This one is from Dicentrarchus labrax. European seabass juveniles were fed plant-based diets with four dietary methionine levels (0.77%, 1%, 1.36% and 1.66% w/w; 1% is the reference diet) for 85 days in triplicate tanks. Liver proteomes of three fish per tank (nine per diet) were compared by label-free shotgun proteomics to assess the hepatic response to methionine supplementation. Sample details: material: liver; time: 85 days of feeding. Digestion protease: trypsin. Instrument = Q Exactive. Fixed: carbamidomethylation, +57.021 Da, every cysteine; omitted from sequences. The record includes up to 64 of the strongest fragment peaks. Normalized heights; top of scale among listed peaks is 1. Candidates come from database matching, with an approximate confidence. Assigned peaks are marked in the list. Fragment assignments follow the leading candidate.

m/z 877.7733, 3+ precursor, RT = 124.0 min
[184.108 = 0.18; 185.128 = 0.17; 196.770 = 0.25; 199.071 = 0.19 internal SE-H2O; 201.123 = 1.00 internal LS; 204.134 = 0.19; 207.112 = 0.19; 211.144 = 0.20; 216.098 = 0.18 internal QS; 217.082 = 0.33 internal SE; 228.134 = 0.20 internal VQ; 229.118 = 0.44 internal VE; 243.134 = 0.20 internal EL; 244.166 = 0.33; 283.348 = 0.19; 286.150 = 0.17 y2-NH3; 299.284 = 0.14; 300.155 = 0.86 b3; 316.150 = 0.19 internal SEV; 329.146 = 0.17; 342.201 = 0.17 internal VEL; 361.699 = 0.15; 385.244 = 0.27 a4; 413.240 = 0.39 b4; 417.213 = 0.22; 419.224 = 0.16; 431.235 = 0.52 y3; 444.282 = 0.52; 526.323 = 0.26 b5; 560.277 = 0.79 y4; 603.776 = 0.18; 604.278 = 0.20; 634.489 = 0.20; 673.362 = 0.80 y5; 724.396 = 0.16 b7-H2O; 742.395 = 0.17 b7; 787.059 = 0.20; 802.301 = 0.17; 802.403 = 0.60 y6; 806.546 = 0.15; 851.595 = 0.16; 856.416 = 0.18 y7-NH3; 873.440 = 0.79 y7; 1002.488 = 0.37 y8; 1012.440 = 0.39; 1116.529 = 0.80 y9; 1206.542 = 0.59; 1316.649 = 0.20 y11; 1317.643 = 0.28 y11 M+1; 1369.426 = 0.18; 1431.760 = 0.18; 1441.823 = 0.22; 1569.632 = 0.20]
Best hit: AVELLSEVVQSCSLNEAEIEQQR 99%
Elemental formula: C109H183N31O42S | Monoisotopic mass: 2630.2858 Da | Bond coverage: 12 of 22 | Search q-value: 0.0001